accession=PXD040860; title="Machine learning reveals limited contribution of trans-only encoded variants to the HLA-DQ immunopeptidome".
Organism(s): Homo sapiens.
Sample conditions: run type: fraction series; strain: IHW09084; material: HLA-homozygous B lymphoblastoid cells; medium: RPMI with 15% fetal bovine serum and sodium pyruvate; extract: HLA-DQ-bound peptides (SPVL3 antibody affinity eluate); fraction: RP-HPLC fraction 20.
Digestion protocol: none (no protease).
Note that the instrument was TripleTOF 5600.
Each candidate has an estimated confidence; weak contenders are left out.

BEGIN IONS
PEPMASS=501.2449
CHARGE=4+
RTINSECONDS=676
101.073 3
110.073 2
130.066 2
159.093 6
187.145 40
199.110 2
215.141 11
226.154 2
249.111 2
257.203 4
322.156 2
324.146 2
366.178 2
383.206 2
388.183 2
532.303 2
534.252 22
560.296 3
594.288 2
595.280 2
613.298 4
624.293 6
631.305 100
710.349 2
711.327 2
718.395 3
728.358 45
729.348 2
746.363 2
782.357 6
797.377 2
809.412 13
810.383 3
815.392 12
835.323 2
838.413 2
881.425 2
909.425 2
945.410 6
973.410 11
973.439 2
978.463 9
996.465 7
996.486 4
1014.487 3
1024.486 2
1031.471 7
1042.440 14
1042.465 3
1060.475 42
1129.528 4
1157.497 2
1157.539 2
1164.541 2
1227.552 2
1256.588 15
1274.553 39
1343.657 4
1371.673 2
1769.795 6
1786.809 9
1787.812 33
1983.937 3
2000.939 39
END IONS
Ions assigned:
m/z 249.111: y2
m/z 534.252: y4
m/z 631.305: y5
m/z 728.358: y6
m/z 815.392: y7
m/z 978.463: y8
m/z 1164.541: y9
m/z 1787.812: y14
m/z 215.141: b2
m/z 838.413: b7
m/z 1024.486: b8
m/z 594.288: b9^2
m/z 1371.673: b11
m/z 388.183: y3-NH3
m/z 613.298: y5-H2O
m/z 710.349: y6-H2O
m/z 711.327: y6-NH3
m/z 797.377: y7-H2O
m/z 1769.795: y14-H2O
m/z 1256.588: b10-H2O
m/z 187.145: a2
m/z 1343.657: a11
m/z 226.154: internal PK
m/z 324.146: internal HW
m/z 383.206: internal PER
m/z 624.293: internal PKNM[Oxidation]H
m/z 110.073: H immonium
m/z 159.093: W immonium
Likeliest peptide: TIPKNM[Oxidation]HWYSPPERTE
Confidence: 98%
PTMs: oxidation on M6; Calculated monoisotopic mass: 2000.9414 Da; Matched intensity: 57%; Backbone bonds with an ion: 8 of 15; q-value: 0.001; Protein: Claudin domain-containing protein 1 (CLDND1, Q9NY35); Location: 83-98; Measured neutral mass: 2000.950 Da; Order not fixed by the main ion series: T1-I2, P3-H7, E13-R14, T15-E16